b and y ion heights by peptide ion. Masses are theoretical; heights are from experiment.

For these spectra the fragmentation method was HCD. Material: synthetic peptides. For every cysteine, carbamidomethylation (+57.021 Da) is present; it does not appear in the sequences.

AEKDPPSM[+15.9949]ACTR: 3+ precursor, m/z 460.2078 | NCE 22
201.087 24 b2
254.121 3 y4 2+
276.167 3 y2
319.661 19 b6 2+
327.639 16 y5 2+
363.177 15 b7 2+
419.681 13 y7 2+
436.197 28 y3
436.695 12 b8 2+
444.209 35 b4
468.207 57 y8 2+
507.234 69 y4
525.721 10 y9 2+
541.262 18 b5
589.768 100 y10 2+
654.270 49 y5
725.346 10 b7
741.302 19 y6

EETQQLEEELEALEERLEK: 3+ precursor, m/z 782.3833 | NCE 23
147.113 2 y1
259.092 25 b2
337.695 1 y5 2+
360.140 6 b3
402.217 2 y6 2+
458.759 1 y7 2+
488.199 5 b4
494.277 3 y8 2+
545.341 1 y4
558.798 3 y9 2+
615.340 3 y10 2+
616.257 5 b5
674.383 1 y5
679.862 7 y11 2+
729.341 3 b6
744.383 28 y12 2+
803.426 2 y6
808.904 88 y13 2+
865.446 100 y14 2+
929.476 81 y15 2+
993.505 19 y16 2+
1044.029 37 y17 2+

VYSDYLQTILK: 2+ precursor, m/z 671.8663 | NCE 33
147.113 18 y1
260.197 30 y2
263.139 47 b2
350.171 6 b3
373.281 14 y3
465.198 6 b4
474.329 26 y4
602.387 19 y5
628.261 2 b5
715.471 25 y6
741.345 2 b6
878.535 20 y7
993.562 20 y8
1080.594 100 y9
1243.657 15 y10

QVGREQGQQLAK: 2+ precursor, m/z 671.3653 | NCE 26
147.113 72 y1
218.150 93 y2
228.134 9 b2
331.234 45 y3
459.293 29 y4
506.252 100 b9 2+
557.802 34 y10 2+
562.794 89 b10 2+
570.299 23 b5
598.313 95 b11 2+
607.336 26 y11 2+
644.373 24 y6
698.358 26 b6
755.379 9 b7
772.431 25 y7
883.438 40 b8
1011.497 52 b9
1114.596 24 y10
1124.581 85 b10
1195.618 73 b11
1213.665 19 y11